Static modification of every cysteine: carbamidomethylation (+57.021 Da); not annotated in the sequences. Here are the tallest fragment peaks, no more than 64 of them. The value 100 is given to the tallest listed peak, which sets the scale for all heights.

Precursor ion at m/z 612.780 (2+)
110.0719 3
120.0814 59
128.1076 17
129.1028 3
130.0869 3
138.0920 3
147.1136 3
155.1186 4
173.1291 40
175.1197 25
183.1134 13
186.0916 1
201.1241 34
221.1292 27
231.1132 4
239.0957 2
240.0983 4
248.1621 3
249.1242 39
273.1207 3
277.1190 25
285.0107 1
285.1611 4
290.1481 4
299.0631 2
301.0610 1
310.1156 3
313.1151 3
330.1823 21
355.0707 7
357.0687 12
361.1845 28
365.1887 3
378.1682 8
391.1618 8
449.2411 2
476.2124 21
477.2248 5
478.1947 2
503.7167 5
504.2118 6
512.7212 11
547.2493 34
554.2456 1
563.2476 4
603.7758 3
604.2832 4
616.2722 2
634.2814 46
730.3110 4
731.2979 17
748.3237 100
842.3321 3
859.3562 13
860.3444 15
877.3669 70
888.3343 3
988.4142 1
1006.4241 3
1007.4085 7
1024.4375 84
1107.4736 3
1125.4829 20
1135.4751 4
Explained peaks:
ion	m/z
y1	175.1197
y2	290.1481
y3	361.1845
y4	476.2124
y5	547.2493
y6	634.2814
y7	748.3237
y8	877.3669
y9	1024.4375
y9^2	512.7212
y10	1125.4829
y10^2	563.2476
b2	201.1241
y2-NH3	273.1207
y6-H2O	616.2722
y7-H2O	730.3110
y7-NH3	731.2979
y8-H2O	859.3562
y8-NH3	860.3444
y9-H2O	1006.4241
y9-NH3	1007.4085
y9-H2O^2	503.7167
y9-NH3^2	504.2118
y10-H2O	1107.4736
y10-H2O^2	554.2456
b2-H2O	183.1134
b3-H2O	330.1823
a2	173.1291
precursor-H2O^2	603.7758
TF-CO internal	221.1292
TF-H2O internal	231.1132
TF internal	249.1242
FE internal	277.1190
TFE internal	378.1682
FEN internal	391.1618
FENS internal	478.1947
F immonium	120.0814
precursor-H2O^2+i	604.2832
Plausible peptides:
#1 VTFENSADADR (99%)
Molecular formula: C50H77N15O21 | Explained intensity: 89% | Bonds covered: 10 of 10 | Precursor neutral mass: 1223.545 Da | Order not shown by the fragments: none

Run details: Source species: Homo sapiens. Fragmentation by HCD.